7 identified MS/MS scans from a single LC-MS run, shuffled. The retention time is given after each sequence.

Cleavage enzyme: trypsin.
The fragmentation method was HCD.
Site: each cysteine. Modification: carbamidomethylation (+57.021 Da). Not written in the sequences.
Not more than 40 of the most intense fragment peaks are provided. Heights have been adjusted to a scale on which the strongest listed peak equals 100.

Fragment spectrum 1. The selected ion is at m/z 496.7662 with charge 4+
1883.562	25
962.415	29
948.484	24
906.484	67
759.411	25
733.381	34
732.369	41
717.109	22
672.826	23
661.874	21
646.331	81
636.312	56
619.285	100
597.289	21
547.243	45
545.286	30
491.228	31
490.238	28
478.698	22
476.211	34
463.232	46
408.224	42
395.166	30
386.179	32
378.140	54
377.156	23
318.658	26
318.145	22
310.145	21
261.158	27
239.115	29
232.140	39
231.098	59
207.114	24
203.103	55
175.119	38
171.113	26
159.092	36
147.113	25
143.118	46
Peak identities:
m/z 147.113: y1
m/z 261.158: y2
m/z 408.224: y3
m/z 545.286: y4
m/z 646.331: y5
m/z 759.411: y6
m/z 906.484: y7
m/z 395.166: b3
m/z 636.312: b5
m/z 318.658: b5²⁺
m/z 377.156: b3-H2O
m/z 378.140: b3-NH3
m/z 490.238: b4-H2O
m/z 491.228: b4-NH3
m/z 619.285: b5-NH3
m/z 310.145: b5-NH3²⁺
m/z 732.369: b6-NH3
m/z 203.103: TE-CO internal
m/z 231.098: TE internal
m/z 239.115: TH internal
m/z 386.179: THF internal
First choice: QEHIQLVTEFLTHFNK [99%]
Retention time: 65.6 min

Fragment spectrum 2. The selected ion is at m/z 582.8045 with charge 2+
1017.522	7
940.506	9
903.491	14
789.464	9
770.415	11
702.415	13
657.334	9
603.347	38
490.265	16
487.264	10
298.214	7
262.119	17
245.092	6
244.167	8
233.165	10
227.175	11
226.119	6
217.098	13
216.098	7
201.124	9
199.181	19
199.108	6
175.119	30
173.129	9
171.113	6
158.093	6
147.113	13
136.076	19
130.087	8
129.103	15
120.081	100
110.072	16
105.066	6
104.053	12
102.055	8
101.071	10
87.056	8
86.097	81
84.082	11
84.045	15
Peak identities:
m/z 175.119: y1
m/z 490.265: y4
m/z 603.347: y5
m/z 702.415: y6
m/z 903.491: y8
m/z 262.119: b2
m/z 158.093: y1-NH3
m/z 245.092: b2-NH3
m/z 657.334: b6-H2O
m/z 173.129: IS-CO internal
m/z 201.124: IS internal
m/z 86.097: imm. L/I
m/z 87.056: imm. N
m/z 120.081: imm. F
First choice: FNNSVISIDR [99%]
Retention time: 35.3 min

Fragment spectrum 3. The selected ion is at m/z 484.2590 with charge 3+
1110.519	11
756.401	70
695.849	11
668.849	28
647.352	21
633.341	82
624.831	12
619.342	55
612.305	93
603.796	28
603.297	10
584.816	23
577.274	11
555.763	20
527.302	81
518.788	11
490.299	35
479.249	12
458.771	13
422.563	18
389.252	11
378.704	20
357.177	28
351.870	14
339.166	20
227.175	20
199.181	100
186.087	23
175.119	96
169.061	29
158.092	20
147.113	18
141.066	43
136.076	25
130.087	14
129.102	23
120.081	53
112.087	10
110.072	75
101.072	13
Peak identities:
m/z 175.119: y1
m/z 647.352: y5
m/z 458.771: y7²⁺
m/z 527.302: y8²⁺
m/z 584.816: y9²⁺
m/z 633.341: y10²⁺
m/z 422.563: y10³⁺
m/z 186.087: b2
m/z 518.788: y8-NH3²⁺
m/z 624.831: y10-NH3²⁺
m/z 169.061: b2-NH3
m/z 158.092: a2
m/z 110.072: imm. H
m/z 112.087: imm. R-NH3
m/z 120.081: imm. F
First choice: ANPDHLRPIFDR [99%]
Retention time: 28.1 min

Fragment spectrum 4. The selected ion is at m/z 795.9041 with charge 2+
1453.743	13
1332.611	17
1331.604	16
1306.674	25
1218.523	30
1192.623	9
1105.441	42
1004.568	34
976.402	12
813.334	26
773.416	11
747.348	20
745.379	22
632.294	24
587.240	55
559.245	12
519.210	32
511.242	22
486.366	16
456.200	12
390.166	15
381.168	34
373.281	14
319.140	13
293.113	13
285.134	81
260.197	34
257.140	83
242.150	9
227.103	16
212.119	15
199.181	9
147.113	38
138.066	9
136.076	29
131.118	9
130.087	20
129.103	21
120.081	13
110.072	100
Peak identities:
m/z 147.113: y1
m/z 260.197: y2
m/z 373.281: y3
m/z 486.366: y4
m/z 1004.568: y8
m/z 1192.623: y10
m/z 1306.674: y11
m/z 1453.743: y12
m/z 285.134: b2
m/z 456.200: b4
m/z 587.240: b5
m/z 813.334: b7
m/z 976.402: b8
m/z 1105.441: b9
m/z 1218.523: b10
m/z 1331.604: b11
m/z 129.103: y1-H2O
m/z 130.087: y1-NH3
m/z 381.168: b3-H2O
m/z 257.140: a2
m/z 559.245: a5
m/z 227.103: PE internal
m/z 293.113: EY internal
m/z 319.140: FNG internal
m/z 390.166: PEY internal
m/z 519.210: PEYE internal
m/z 632.294: PEYEL internal
m/z 745.379: PEYELL internal
m/z 110.072: imm. H
m/z 120.081: imm. F
m/z 136.076: imm. Y
m/z 1332.611: b11 13C
First choice: HFNGMPEYELLIK [99%]
Retention time: 53.0 min

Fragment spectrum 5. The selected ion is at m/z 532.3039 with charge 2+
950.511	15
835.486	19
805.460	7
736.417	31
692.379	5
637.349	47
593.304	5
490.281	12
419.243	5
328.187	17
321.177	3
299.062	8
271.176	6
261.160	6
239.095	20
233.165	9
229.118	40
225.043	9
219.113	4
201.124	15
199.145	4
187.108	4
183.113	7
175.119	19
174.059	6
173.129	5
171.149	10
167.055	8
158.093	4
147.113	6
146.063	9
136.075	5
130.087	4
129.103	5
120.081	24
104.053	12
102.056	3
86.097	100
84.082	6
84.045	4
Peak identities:
m/z 175.119: y1
m/z 419.243: y3
m/z 490.281: y4
m/z 637.349: y5
m/z 736.417: y6
m/z 835.486: y7
m/z 950.511: y8
m/z 229.118: b2
m/z 328.187: b3
m/z 158.093: y1-NH3
m/z 271.176: y2-NH3
m/z 201.124: a2
m/z 171.149: VV-CO internal
m/z 199.145: VV internal
m/z 219.113: FA internal
m/z 86.097: imm. L/I
m/z 104.053: imm. M
m/z 120.081: imm. F
First choice: IDVVFAMIR [99%]
Retention time: 62.4 min

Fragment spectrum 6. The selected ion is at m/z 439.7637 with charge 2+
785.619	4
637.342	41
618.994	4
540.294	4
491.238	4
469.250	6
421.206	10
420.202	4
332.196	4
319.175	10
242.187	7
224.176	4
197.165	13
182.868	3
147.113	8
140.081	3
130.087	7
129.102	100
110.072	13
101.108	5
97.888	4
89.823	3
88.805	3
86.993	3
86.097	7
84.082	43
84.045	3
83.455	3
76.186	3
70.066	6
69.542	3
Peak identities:
m/z 147.113: y1
m/z 332.196: y3
m/z 469.250: y4
m/z 540.294: y5
m/z 637.342: y6
m/z 319.175: y6²⁺
m/z 242.187: b2
m/z 129.102: y1-H2O
m/z 130.087: y1-NH3
m/z 224.176: b2-H2O
m/z 101.108: a1
m/z 420.202: PAHN internal
m/z 491.238: PAHNA internal
m/z 70.066: imm. P
m/z 84.082: imm. K-NH3
m/z 86.097: imm. L/I
m/z 110.072: imm. H
First choice: KIPAHNAK [99%]
Retention time: 5.5 min

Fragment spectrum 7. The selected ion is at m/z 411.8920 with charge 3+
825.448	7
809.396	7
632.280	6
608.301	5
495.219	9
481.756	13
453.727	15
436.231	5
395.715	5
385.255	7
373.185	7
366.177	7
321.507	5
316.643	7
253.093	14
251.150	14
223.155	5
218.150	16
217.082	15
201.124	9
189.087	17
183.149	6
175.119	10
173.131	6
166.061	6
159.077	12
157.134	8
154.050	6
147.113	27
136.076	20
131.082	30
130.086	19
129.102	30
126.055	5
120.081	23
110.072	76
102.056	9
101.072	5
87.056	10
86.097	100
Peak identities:
m/z 147.113: y1
m/z 218.150: y2
m/z 825.448: y7
m/z 481.756: y8²⁺
m/z 321.507: y8³⁺
m/z 159.077: b2
m/z 129.102: y1-H2O
m/z 130.086: y1-NH3
m/z 201.124: y2-NH3
m/z 131.082: a2
m/z 223.155: LH-CO internal
m/z 251.150: LH internal
m/z 253.093: HD internal
m/z 366.177: LHD internal
m/z 495.219: HDIE internal
m/z 86.097: imm. L/I
m/z 102.056: imm. E
m/z 110.072: imm. H
First choice: SALHDIEHLAK [99%]
Retention time: 28.6 min